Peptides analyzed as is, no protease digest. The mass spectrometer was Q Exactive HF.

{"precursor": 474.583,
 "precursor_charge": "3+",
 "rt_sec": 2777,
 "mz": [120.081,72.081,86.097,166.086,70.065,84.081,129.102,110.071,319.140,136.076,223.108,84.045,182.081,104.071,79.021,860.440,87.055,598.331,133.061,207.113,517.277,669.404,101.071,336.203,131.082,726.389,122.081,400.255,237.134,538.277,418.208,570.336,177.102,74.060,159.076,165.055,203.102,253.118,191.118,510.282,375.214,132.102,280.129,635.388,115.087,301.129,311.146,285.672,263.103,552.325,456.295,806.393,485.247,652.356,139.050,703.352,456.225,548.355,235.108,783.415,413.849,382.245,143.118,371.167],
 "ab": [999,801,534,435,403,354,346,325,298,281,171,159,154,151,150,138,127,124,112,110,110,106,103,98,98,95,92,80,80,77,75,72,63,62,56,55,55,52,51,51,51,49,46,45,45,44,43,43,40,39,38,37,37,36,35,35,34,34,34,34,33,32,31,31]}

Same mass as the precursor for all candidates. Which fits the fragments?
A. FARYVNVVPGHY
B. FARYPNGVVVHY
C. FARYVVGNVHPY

Choice B (FARYPNGVVVHY).

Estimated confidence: 99%
Assignments: 120.081: imm. F, 72.081: imm. V, 70.065: imm. P, 110.071: imm. H, 319.140: y2, 136.076: imm. Y, 182.081: y1, 87.055: imm. N, 517.277: y4, 336.203: int VVH, 237.134: int VH, 538.277: b4, 418.208: y3, 191.118: a2, 510.282: a4, 375.214: b3, 301.129: y2-H2O, 806.393: b7